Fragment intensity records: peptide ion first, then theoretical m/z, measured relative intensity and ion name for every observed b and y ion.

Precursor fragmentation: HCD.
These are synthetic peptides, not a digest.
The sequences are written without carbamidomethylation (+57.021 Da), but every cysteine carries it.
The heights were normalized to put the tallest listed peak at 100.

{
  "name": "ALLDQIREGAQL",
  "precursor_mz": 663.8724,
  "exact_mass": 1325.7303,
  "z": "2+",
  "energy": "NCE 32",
  "ms2": [[132.102, 7, "y1"], [185.128, 68, "b2"], [260.160, 8, "y2"], [298.213, 13, "b3"], [331.198, 1, "y3"], [413.239, 7, "b4"], [470.267, 2, "b8 2+"], [498.777, 3, "b9 2+"], [517.262, 2, "y5"], [541.298, 7, "b5"], [571.812, 2, "y10 2+"], [598.325, 2, "b11 2+"], [654.382, 3, "b6"], [673.363, 44, "y6"], [786.447, 30, "y7"], [810.483, 9, "b7"], [914.505, 37, "y8"], [939.526, 5, "b8"], [996.547, 12, "b9"], [1029.532, 100, "y9"], [1067.584, 40, "b10"], [1142.616, 66, "y10"], [1195.643, 9, "b11"]]
}

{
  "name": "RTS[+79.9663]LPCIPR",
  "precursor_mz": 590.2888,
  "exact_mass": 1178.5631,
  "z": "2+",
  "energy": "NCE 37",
  "ms2": [[175.119, 36, "y1"], [258.156, 25, "b2"], [272.172, 46, "y2"], [321.673, 11, "y5 2+"], [385.256, 8, "y3"], [425.154, 2, "b3"], [538.238, 5, "b4"], [545.286, 10, "y4"], [635.291, 2, "b5"], [642.339, 100, "y5"], [755.423, 54, "y6"], [795.322, 8, "b6"], [922.422, 1, "y7"]]
}

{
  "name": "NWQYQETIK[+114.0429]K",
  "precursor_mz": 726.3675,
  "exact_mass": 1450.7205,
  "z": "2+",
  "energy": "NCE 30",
  "ms2": [[147.113, 14, "y1"], [301.130, 45, "b2"], [389.251, 51, "y2"], [429.188, 47, "b3"], [502.335, 15, "y3"], [576.306, 2, "y8 2+"], [592.251, 9, "b4"], [603.382, 24, "y4"], [669.346, 14, "y9 2+"], [720.310, 2, "b5"], [732.425, 28, "y5"], [849.353, 1, "b6"], [860.484, 37, "y6"], [1023.547, 100, "y7"], [1151.605, 54, "y8"], [1305.622, 1, "b9"]]
}

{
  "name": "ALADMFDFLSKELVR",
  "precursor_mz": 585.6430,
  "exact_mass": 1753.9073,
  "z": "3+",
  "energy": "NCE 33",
  "ms2": [[175.119, 21, "y1"], [185.128, 50, "b2"], [256.166, 6, "b3"], [387.271, 6, "y3"], [496.300, 17, "y8 2+"], [516.314, 6, "y4"], [553.814, 14, "y9 2+"], [627.348, 26, "y10 2+"], [644.409, 11, "y5"], [692.868, 35, "y11 2+"], [731.441, 42, "y6"], [741.371, 6, "b13 2+"], [750.382, 31, "y12 2+"], [785.900, 100, "y13 2+"], [844.525, 24, "y7"], [991.594, 25, "y8"], [1106.620, 26, "y9"], [1253.689, 10, "y10"]]
}

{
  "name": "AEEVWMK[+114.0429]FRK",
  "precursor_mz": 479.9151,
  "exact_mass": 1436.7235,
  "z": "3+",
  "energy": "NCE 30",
  "ms2": [[147.113, 4, "y1"], [201.087, 51, "b2"], [303.214, 7, "y2"], [330.130, 11, "b3"], [346.714, 5, "y4 2+"], [412.234, 17, "y5 2+"], [429.198, 1, "b4"], [450.282, 21, "y3"], [505.274, 100, "y6 2+"], [554.808, 51, "y7 2+"], [619.329, 99, "y8 2+"], [683.850, 39, "y9 2+"], [692.420, 35, "y4"], [823.461, 46, "y5"], [1009.540, 32, "y6"], [1108.608, 3, "y7"]]
}

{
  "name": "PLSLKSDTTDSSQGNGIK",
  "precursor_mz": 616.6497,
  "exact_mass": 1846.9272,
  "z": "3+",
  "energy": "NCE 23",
  "ms2": [[147.113, 4, "y1"], [211.144, 18, "b2"], [352.190, 3, "y7 2+"], [371.211, 3, "b7 2+"], [395.706, 3, "y8 2+"], [421.735, 3, "b8 2+"], [472.258, 7, "b9 2+"], [488.283, 12, "y5"], [503.744, 3, "y10 2+"], [529.772, 21, "b10 2+"], [573.288, 10, "b11 2+"], [616.804, 100, "b12 2+"], [680.833, 4, "b13 2+"], [703.373, 13, "y7"], [719.344, 4, "y14 2+"], [775.886, 1, "y15 2+"], [790.405, 16, "y8"], [794.876, 1, "b16 2+"], [819.402, 75, "y16 2+"], [842.462, 3, "b8"], [851.418, 4, "b17 2+"], [875.945, 13, "y17 2+"], [905.432, 12, "y9"], [943.509, 1, "b9"], [1006.480, 1, "y10"], [1058.536, 1, "b10"]]
}

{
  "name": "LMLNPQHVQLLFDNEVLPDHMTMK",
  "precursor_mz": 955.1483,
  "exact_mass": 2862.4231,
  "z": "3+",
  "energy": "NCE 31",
  "ms2": [[147.113, 7, "y1"], [245.132, 43, "b2"], [278.153, 4, "y2"], [358.216, 8, "b3"], [379.201, 8, "y3"], [430.194, 14, "y7 2+"], [472.259, 9, "b4"], [486.736, 6, "y8 2+"], [510.241, 9, "y4"], [531.282, 13, "b9 2+"], [536.270, 2, "y9 2+"], [587.824, 14, "b10 2+"], [644.366, 5, "b11 2+"], [647.300, 29, "y5"], [657.813, 1, "y11 2+"], [715.326, 2, "y12 2+"], [762.327, 6, "y6"], [775.413, 7, "b13 2+"], [788.860, 2, "y13 2+"], [832.435, 2, "b14 2+"], [834.429, 8, "b7"], [859.380, 100, "y7"], [896.956, 11, "b15 2+"], [933.497, 14, "b8"], [946.490, 4, "b16 2+"], [972.464, 42, "y8"], [1061.556, 21, "b9"], [1071.533, 27, "y9"], [1084.037, 3, "y18 2+"], [1174.640, 20, "b10"], [1196.593, 8, "y20 2+"], [1200.575, 6, "y10"], [1287.724, 17, "b11"], [1293.646, 2, "b22 2+"], [1310.156, 3, "y22 2+"], [1314.618, 8, "y11"], [1429.645, 10, "y12"], [1434.793, 5, "b12"], [1549.820, 6, "b13"], [1576.713, 10, "y13"], [1689.797, 2, "y14"]]
}

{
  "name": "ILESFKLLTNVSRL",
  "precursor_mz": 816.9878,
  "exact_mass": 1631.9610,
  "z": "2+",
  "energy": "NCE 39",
  "ms2": [[132.102, 1, "y1"], [227.175, 80, "b2"], [288.203, 5, "y2"], [356.218, 18, "b3"], [375.235, 11, "y3"], [443.250, 9, "b4"], [474.303, 9, "y4"], [522.332, 9, "y9 2+"], [588.346, 19, "y5"], [590.318, 2, "b5"], [595.866, 2, "y10 2+"], [639.382, 3, "y11 2+"], [689.394, 74, "y6"], [703.904, 6, "y12 2+"], [718.413, 7, "b6"], [751.440, 2, "b13 2+"], [760.446, 8, "y13 2+"], [802.478, 100, "y7"], [831.497, 7, "b7"], [915.562, 93, "y8"], [944.582, 1, "b8"], [1043.657, 48, "y9"], [1190.726, 21, "y10"], [1277.758, 27, "y11"], [1406.800, 29, "y12"], [1519.884, 4, "y13"]]
}

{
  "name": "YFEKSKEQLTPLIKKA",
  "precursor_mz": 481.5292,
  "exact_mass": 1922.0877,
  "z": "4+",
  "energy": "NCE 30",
  "ms2": [[218.150, 48, "y2"], [230.168, 10, "y4 2+"], [311.139, 39, "b2"], [335.237, 95, "y6 2+"], [346.245, 53, "y3"], [385.760, 14, "y7 2+"], [418.884, 8, "b10 3+"], [440.182, 8, "b3"], [451.235, 9, "b11 3+"], [459.329, 57, "y4"], [495.312, 22, "y13 3+"], [520.756, 13, "b8 2+"], [538.326, 34, "y14 3+"], [572.413, 25, "y5"], [577.298, 17, "b9 2+"], [587.349, 68, "y15 3+"], [612.021, 8, "b15 3+"], [627.822, 45, "b10 2+"], [669.466, 100, "y6"], [676.348, 14, "b11 2+"], [732.890, 11, "b12 2+"], [742.464, 13, "y13 2+"], [770.513, 18, "y7"]]
}

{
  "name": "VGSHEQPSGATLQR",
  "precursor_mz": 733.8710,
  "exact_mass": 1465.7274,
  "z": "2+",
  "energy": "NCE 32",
  "ms2": [[175.119, 6, "y1"], [303.178, 3, "y2"], [381.188, 13, "b4"], [416.262, 2, "y3"], [510.231, 27, "b5"], [517.309, 3, "y4"], [588.346, 1, "y5"], [612.310, 21, "y11 2+"], [638.289, 32, "b6"], [645.368, 4, "y6"], [646.815, 3, "b13 2+"], [655.826, 7, "y12 2+"], [684.337, 9, "y13 2+"], [732.400, 6, "y7"], [822.374, 1, "b8"], [829.453, 100, "y8"], [950.433, 1, "b10"], [957.511, 35, "y9"], [1051.480, 2, "b11"], [1086.554, 25, "y10"], [1292.623, 1, "b13"]]
}